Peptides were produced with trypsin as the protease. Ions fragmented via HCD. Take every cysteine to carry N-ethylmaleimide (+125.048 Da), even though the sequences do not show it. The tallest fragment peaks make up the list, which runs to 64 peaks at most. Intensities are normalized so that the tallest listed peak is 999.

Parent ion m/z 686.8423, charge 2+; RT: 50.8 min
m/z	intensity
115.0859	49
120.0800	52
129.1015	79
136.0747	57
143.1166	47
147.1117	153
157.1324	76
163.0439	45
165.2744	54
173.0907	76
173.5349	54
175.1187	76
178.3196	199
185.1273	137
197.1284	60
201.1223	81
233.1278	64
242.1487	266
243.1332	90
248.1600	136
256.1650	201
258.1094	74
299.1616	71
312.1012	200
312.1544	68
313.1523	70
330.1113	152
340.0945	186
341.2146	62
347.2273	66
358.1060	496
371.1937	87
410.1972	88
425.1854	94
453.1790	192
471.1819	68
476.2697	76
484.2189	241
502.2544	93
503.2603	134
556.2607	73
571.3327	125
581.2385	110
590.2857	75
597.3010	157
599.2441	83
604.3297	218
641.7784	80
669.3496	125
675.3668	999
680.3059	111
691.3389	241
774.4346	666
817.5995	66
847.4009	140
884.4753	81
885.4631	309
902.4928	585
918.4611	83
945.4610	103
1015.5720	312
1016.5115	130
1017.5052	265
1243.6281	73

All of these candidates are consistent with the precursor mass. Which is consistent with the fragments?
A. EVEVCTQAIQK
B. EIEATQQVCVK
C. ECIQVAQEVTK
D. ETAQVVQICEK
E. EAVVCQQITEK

ECIQVAQEVTK, candidate C. Count of matched b and y ions: 2 for A, 3 for B, 13 for C, 2 for D and 2 for E.

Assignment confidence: 0.99
Marked peaks: y1-H2O = 129.10; y1 = 147.11; VT internal = 201.12; IQ internal = 242.15; y2 = 248.16; QE internal = 258.11; a2 = 330.11; b2-H2O = 340.09; IQV internal = 341.21; y3 = 347.23; b2 = 358.11; b3-H2O = 453.18; b3 = 471.18; y4 = 476.27; b4-H2O = 581.24; b4 = 599.24; y5 = 604.33; y6 = 675.37; b5-H2O = 680.31; y7 = 774.43; y8-H2O = 884.48; y8-NH3 = 885.46; y8 = 902.49; y9 = 1015.57; y10 = 1243.63